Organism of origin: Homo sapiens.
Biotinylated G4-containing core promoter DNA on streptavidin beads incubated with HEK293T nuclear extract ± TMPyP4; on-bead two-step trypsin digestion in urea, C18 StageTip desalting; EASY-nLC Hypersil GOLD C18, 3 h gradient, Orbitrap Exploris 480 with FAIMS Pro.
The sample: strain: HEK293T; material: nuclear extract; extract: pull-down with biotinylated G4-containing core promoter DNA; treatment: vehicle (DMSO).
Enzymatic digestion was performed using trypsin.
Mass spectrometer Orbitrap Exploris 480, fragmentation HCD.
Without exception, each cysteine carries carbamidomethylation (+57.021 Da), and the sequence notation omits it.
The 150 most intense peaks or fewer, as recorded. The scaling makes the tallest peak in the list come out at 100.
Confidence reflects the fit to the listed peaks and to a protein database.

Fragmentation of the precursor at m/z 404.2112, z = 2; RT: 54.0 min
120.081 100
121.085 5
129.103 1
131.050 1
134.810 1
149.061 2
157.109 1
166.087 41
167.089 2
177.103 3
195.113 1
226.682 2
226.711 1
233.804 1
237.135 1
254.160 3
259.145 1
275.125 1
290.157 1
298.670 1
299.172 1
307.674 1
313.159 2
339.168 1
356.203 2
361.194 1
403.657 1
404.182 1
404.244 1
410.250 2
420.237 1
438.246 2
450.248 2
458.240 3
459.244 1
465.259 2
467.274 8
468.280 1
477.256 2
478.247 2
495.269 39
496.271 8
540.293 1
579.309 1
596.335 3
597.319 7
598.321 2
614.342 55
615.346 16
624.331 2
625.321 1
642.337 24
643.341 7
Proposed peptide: RPPSGFF (prob. 0.95)
PTMs: none
Elemental formula: C39H54N10O9
Theoretical neutral mass: 806.4075 Da
Mass error: +0.4 ppm
Share of listed intensity explained: 87%
Bond coverage: 4 of 6
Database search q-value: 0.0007
Protein's organism: Homo sapiens
Observed mass: 806.408 Da
Stretches of unproven order: R1-P2, P3-S4
Interpreted peaks: 120.08 = immonium F | 121.09 = immonium F iso1 | 166.09 = y1 | 167.09 = y1 iso1 | 195.11 = int(PP) | 237.14 = b2-NH3 | 254.16 = b2 | 313.16 = y2 | 339.17 = int(PPSG) | 410.25 = a4 | 420.24 = b4-H2O | 438.25 = b4 | 467.27 = a5 | 468.28 = a5 iso1 | 477.26 = b5-H2O | 478.25 = b5-NH3 | 495.27 = b5 | 496.27 = b5 iso1 | 614.34 = a6 | 615.35 = a6 iso1 | 624.33 = b6-H2O | 642.34 = b6 | 643.34 = b6 iso1